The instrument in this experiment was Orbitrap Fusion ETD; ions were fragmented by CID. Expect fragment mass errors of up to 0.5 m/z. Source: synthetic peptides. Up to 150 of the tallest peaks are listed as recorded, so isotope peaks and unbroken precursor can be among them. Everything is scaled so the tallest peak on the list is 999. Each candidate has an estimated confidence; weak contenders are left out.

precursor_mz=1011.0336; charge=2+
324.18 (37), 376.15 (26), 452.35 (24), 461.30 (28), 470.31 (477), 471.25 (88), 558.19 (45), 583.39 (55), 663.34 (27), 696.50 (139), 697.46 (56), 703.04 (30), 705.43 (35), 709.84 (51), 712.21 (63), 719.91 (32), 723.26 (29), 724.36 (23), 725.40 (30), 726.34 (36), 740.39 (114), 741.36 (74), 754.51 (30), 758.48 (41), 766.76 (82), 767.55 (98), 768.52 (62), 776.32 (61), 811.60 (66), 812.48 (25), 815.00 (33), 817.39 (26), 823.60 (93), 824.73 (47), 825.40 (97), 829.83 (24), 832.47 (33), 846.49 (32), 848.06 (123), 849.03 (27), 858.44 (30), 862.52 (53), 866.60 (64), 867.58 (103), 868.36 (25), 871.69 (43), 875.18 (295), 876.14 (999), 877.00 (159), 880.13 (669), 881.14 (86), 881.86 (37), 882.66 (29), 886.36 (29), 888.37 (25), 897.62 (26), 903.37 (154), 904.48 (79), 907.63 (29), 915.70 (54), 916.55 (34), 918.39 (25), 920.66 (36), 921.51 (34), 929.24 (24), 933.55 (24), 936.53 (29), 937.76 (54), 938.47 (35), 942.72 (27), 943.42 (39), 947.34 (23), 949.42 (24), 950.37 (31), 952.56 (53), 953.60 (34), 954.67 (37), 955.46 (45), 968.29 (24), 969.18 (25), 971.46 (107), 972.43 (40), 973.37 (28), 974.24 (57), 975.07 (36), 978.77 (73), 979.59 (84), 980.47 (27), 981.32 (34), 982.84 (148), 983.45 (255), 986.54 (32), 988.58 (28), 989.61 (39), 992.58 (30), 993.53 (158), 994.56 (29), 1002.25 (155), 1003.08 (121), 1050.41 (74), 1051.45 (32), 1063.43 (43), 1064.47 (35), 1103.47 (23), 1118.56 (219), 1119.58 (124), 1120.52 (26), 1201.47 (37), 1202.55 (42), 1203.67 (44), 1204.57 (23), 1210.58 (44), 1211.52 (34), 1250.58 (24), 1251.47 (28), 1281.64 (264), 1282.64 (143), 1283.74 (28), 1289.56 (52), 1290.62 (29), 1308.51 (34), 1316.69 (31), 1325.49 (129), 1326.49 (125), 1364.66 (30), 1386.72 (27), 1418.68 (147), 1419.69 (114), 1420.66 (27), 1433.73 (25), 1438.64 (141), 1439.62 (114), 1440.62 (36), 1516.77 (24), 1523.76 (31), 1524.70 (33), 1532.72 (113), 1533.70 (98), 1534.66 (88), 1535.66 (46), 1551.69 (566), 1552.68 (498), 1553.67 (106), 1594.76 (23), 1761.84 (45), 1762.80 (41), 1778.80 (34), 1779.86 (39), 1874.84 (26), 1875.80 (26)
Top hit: FDLINHYFC[Carbamidomethyl]DLLPLLK
Confidence: near certain
Runners-up: none close
Mods: carbamidomethylation on C9
Formula: C97H145N21O24S
Calculated mass: 2020.0492 Da
Mass error: +1.7 ppm
Matched intensity: 46%
Backbone bonds with an ion: 13 of 15
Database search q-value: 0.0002
Residues the ladder does not order: F1-D2, P13-L14
Labelled peaks:
y4 470.31
y5 583.39
y6 696.50
y7 811.60
y8 971.46
y9 1118.56
y10 1281.64
y11 1418.68
y12 1532.72
y12(2+) 766.76
y13(2+) 823.60
y14(2+) 880.13
b3 376.15
b6 740.39
b7 903.37
b8 1050.41
b9 1210.58
b10 1325.49
b11 1438.64
b12 1551.69
b14 1761.84
b15 1874.84
b6-17 723.26
b7-17 886.36
b10-17 1308.51
a4 461.30
p-18(2+) 1002.25
y6 M+1 697.46
y7 M+1 812.48
b7 M+1 904.48
y8 M+1 972.43
b8 M+1 1051.45
y9 M+1 1119.58
b9 M+1 1211.52
y10 M+1 1282.64
b10 M+1 1326.49
y11 M+1 1419.69
b11 M+1 1439.62
b12 M+1 1552.68
b14 M+1 1762.80
b15 M+1 1875.80